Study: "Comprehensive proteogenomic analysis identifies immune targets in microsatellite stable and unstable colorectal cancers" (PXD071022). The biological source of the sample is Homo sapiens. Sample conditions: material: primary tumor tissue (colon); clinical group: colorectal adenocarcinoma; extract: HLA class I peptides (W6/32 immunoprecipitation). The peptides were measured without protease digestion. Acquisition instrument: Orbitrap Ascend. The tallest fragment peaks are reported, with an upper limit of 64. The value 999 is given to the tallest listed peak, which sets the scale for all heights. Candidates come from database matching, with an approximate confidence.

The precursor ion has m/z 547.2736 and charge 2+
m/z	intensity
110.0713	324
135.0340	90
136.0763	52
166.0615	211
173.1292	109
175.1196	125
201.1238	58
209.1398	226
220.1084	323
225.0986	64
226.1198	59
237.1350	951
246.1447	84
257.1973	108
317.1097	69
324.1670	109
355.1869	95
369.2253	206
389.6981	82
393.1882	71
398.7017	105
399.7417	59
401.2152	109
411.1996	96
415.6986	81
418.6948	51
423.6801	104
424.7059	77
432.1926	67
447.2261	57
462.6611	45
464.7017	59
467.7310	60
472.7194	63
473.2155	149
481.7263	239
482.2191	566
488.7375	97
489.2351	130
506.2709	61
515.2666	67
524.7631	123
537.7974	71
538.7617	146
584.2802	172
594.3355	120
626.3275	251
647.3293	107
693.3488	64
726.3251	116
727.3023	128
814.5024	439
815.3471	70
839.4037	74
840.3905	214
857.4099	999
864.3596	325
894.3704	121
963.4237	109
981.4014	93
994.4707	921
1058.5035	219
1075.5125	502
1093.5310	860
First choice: VHSSVHSNNL (99%)
PTMs: none
Molecular formula: C45H72N16O16
Calculated monoisotopic mass: 1092.5312 Da
Precursor error: +1.3 ppm
Matched intensity: 44%
Backbone bonds with an ion: 8 of 9
Protein match: Transport and Golgi organization protein 1 homolog (MIA3, Q5JRA6)
Protein positions: 495-504
Taxon: Homo sapiens
Precursor neutral mass: 1092.533 Da
Order not shown by the fragments: S7-N8
Assignments:
110.0713	324	immonium H
135.0340	90	?
136.0763	52	?
166.0615	211	?
173.1292	109	?
175.1196	125	?
201.1238	58	?
209.1398	226	a2
220.1084	323	?
225.0986	64	internal-HS
226.1198	59	?
237.1350	951	b2
246.1447	84	y2
257.1973	108	?
317.1097	69	?
324.1670	109	b3
355.1869	95	?
369.2253	206	?
389.6981	82	?
393.1882	71	b4-H2O
398.7017	105	?
399.7417	59	?
401.2152	109	?
411.1996	96	b4
415.6986	81	b8-H2O^2
418.6948	51	?
423.6801	104	?
424.7059	77	b8^2
432.1926	67	?
447.2261	57	?
462.6611	45	?
464.7017	59	?
467.7310	60	?
472.7194	63	b9-H2O^2
473.2155	149	b9-NH3^2
481.7263	239	b9^2
482.2191	566	?
488.7375	97	y9-H2O^2
489.2351	130	?
506.2709	61	?
515.2666	67	?
524.7631	123	?
537.7974	71	?
538.7617	146	parent-NH3^2
584.2802	172	y5
594.3355	120	?
626.3275	251	?
647.3293	107	b6
693.3488	64	?
726.3251	116	?
727.3023	128	?
814.5024	439	?
815.3471	70	?
839.4037	74	y8-H2O
840.3905	214	y8-NH3
857.4099	999	y8
864.3596	325	?
894.3704	121	?
963.4237	109	?
981.4014	93	?
994.4707	921	y9
1058.5035	219	?
1075.5125	502	?
1093.5310	860	?